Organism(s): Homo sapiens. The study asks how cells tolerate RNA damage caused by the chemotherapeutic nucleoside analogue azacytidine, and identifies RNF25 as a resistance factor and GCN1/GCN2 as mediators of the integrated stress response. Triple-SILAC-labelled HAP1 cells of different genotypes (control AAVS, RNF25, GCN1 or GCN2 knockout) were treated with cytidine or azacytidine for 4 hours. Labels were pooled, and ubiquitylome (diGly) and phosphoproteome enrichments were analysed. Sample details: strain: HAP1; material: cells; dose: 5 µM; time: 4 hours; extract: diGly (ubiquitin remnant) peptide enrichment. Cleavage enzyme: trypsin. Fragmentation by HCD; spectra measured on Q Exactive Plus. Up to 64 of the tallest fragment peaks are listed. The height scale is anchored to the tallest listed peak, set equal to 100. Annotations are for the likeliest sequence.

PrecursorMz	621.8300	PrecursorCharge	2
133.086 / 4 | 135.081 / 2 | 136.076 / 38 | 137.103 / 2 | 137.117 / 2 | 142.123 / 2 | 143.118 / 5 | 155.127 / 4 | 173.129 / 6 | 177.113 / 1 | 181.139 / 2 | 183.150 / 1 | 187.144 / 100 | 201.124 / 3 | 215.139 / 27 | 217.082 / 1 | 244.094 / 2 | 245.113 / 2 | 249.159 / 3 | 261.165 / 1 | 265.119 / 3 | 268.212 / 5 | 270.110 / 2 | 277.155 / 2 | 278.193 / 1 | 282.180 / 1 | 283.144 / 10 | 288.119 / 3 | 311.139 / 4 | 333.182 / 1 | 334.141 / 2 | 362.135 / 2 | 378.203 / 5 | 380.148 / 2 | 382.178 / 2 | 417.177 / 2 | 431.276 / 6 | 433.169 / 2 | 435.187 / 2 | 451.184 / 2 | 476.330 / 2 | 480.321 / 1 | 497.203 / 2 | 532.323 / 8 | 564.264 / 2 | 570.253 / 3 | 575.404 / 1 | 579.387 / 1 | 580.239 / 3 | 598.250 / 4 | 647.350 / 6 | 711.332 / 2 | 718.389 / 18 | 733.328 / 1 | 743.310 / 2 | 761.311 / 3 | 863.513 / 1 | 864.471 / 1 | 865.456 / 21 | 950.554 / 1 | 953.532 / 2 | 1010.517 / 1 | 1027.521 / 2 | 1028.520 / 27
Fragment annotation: 136.076 [imm(Y)] | 137.117 [y1-H2O] | 155.127 [y1] | 187.144 [a2] | 215.139 [b2] | 217.082 [internal-DT] | 249.159 [internal-LY-CO] | 265.119 [internal-TY] | 268.212 [y2] | 270.110 [internal-ADT-H2O] | 277.155 [internal-LY] | 283.144 [internal-YF-CO] | 288.119 [internal-ADT] | 311.139 [internal-YF] | 334.141 [internal-FAD] | 362.135 [internal-DTY-H2O] | 378.203 [b3] | 380.148 [internal-DTY] | 382.178 [internal-YFA] | 431.276 [y3] | 435.187 [internal-FADT] | 451.184 [internal-ADTY] | 497.203 [internal-YFAD] | 532.323 [y4] | 647.350 [y5] | 711.332 [b6] | 718.389 [y6] | 865.456 [y7] | 1010.517 [y8-H2O] | 1028.520 [y8]
Hits:
* TLYFADTYLK[+8.0142] (0.99)
Molecular formula: C54[13C]6H87N9[15N]2O17
Calculated mass: 1241.6423 Da
Matched intensity: 81%
Backbone bonds with an ion: 8 of 9
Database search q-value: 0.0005
Protein: LLGL scribble cell polarity complex component 2 (LLGL2, Q6P1M3)
Position in protein: 715-724
Neutral mass: 1241.645 Da